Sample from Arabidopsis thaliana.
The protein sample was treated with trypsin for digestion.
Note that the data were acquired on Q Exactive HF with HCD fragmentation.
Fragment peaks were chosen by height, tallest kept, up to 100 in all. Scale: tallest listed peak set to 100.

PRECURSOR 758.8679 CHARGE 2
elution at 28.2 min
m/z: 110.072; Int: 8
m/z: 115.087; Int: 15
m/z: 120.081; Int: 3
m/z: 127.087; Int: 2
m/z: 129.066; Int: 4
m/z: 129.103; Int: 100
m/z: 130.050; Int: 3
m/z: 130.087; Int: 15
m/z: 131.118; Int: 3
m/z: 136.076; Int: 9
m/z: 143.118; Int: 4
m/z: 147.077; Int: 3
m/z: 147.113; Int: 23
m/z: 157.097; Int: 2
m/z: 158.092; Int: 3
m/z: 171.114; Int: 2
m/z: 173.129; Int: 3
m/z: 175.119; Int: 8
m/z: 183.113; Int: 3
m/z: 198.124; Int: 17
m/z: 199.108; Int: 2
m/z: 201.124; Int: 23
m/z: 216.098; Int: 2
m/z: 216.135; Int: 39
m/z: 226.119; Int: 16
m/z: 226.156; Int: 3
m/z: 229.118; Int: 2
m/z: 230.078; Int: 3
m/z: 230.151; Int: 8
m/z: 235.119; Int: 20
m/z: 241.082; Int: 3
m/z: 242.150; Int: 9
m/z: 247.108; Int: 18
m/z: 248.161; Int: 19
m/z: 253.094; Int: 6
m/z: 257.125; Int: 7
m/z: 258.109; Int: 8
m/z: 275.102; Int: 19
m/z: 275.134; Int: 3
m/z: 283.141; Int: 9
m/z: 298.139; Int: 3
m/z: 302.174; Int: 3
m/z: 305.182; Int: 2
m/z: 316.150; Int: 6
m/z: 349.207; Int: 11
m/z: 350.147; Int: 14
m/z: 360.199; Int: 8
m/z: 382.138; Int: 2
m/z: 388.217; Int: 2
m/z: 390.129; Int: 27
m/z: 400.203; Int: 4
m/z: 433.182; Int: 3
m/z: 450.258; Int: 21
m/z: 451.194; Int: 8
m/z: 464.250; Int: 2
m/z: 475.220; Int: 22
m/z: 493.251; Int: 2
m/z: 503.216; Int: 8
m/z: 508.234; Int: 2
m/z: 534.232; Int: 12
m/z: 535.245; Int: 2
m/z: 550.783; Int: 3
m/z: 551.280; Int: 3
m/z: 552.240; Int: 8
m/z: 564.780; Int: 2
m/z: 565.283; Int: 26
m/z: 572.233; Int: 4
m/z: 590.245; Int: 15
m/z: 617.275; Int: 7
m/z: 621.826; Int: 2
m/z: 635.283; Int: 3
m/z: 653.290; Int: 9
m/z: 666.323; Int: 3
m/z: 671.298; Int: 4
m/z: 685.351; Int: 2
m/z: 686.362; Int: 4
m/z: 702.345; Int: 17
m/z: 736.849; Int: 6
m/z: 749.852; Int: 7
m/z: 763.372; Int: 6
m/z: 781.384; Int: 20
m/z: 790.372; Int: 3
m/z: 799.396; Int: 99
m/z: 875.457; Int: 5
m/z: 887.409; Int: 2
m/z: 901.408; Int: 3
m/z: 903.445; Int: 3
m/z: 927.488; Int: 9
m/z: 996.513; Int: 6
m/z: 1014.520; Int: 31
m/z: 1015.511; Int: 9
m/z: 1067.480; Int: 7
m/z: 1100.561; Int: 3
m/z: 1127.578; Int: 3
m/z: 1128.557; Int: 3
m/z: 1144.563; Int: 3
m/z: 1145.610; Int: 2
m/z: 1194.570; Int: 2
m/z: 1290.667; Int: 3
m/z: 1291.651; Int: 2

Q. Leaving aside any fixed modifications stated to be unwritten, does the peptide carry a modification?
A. Yes. Modification list: cyclisation to pyroglutamate on the N-terminus.

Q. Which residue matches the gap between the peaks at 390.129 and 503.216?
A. Observed 113.087, residue mass 113.084, matched to leucine or isoleucine (L/I).

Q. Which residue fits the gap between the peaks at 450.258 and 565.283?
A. They sit 115.025 apart, and that matches aspartate (D) (residue mass 115.027).

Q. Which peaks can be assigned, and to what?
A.
ion	m/z
y1 +K	147.113
y2 +T	248.161
y3 +T	349.207
y4 +T	450.258
y5 +D	565.283
y6 +H	702.345
y7 +P	799.396
y7^2	400.203
y8 +K	927.488
y8^2	464.250
y9 +S	1014.520
y11^2 +DI	621.826
b2 +(pyro)-QY	275.102
b3 +D	390.129
b4 +I	503.216
b5 +S	590.245
b9	1067.480
b11^2 +TT	635.283
y1-H2O	129.103
y1-NH3	130.087
y2-H2O	230.151
y7-H2O	781.384
y9-H2O	996.513
b5-H2O	572.233
a2	247.108
a4	475.220
prec-H2O^2	749.852
int(IS-CO)	173.129
int(IS-H2O)	183.113
int(SK-H2O)	198.124
int(IS)	201.124
int(SK)	216.135
int(KP)	226.156
int(DI)	229.118
int(PH)	235.119
int(HD)	253.094
int(DIS-H2O)	298.139
int(DIS)	316.150
int(PHD)	350.147
int(PHDT)	451.194
int(PHDTT)	552.240
int(PHDTTT)	653.290
H immonium	110.072
Y immonium	136.076

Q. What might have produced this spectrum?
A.
1) (pyro)-QYDISKPHDTTTK - confident

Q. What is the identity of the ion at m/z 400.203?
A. The ion y7^2 gives the peak at m/z 400.203; it corresponds to the last 7 residues (PHDTTTK), charge 2+.

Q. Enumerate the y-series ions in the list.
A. y1, y2, y3, y4, y5, y6, y7, y8, y9 and y11.